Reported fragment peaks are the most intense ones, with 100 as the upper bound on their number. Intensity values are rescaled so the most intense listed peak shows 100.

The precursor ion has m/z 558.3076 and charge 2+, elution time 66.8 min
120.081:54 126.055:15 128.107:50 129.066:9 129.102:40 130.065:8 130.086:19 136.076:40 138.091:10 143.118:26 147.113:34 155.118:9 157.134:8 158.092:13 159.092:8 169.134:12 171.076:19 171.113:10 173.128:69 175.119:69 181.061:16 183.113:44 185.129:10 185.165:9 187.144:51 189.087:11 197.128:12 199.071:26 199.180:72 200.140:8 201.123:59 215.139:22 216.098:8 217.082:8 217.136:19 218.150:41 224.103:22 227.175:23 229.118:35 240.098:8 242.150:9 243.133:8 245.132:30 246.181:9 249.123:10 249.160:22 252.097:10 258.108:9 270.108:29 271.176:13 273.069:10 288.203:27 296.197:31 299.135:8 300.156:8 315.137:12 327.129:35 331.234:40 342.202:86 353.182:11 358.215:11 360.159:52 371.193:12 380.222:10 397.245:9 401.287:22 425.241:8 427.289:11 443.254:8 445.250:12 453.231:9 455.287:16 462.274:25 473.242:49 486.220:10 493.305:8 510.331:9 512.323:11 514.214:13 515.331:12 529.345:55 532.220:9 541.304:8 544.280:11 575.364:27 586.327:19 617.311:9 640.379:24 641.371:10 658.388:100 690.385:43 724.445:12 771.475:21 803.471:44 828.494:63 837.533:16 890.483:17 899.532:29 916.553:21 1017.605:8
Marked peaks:
* 175.119 = y(1) +R
* 288.203 = y(2) +L
* 401.287 = y(3) +L
* 529.345 = y(4) +Q
* 658.388 = y(5) +E
* 771.475 = y(6) +L
* 828.494 = y(7) +G
* 899.532 = y(8) +A
* 217.082 = b(2) +ES
* 158.092 = y(1)-NH3
* 271.176 = y(2)-NH3
* 512.323 = y(4)-NH3
* 640.379 = y(5)-H2O
* 199.071 = b(2)-H2O
* 270.108 = b(3)-H2O
* 327.129 = b(4)-H2O
* 189.087 = a(2)
* 216.098 = internal-SAG
* 242.150 = internal-AGL
* 300.156 = internal-GLE
* 353.182 = internal-LEQ-H2O
* 371.193 = internal-LEQ
Leading candidate: ESAGLEQLLR 0.99
PTMs: none | Theoretical neutral mass: 1114.5982 Da | Precursor mass error: +2.2 ppm | Backbone bonds with an ion: 8 of 9 | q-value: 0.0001 | Organism: Homo sapiens | Neutral mass: 1114.601 Da | Residues whose order the peaks leave open: E1-S2

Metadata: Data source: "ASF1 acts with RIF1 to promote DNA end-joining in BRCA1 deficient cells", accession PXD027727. Derived from Homo sapiens. Conditions of this sample: strain: HEK293T; material: cells; genotype: overexpression of SFB-tagged ASF1B; treatment: bait: SFB-ASF1B; extract: tandem affinity purification. Protease used: trypsin. Instrument: Q Exactive HF (fragmentation by HCD).